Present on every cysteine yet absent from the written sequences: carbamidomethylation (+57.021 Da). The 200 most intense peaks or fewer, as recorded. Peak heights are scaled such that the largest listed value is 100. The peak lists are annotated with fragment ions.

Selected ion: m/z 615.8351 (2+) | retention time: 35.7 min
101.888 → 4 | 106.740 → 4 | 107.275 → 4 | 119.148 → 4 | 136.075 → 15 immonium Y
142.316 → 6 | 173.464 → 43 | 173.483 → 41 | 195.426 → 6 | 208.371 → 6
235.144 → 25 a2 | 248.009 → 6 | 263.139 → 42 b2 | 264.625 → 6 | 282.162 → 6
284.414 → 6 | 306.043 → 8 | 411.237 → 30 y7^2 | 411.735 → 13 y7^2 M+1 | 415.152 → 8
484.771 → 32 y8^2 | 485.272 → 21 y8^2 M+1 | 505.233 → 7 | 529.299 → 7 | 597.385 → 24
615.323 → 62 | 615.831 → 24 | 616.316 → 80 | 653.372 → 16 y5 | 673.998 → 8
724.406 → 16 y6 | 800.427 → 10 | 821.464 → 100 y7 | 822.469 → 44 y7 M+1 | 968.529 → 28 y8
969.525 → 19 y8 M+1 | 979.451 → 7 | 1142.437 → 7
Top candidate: VYFPAHIVER
ID confidence: probable, 90%
Chemical formula: C59H87N15O14; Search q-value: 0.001; Measured neutral mass: 1229.656 Da

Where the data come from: Derived from Schizosaccharomyces japonicus. Conditions of this sample: material: vegetative cells; genotype: parental strain (untagged); treatment: no bait (parental control); extract: streptavidin enrichment of biotinylated proteins. Cleavage enzyme: trypsin. These are HCD spectra acquired on Orbitrap Fusion.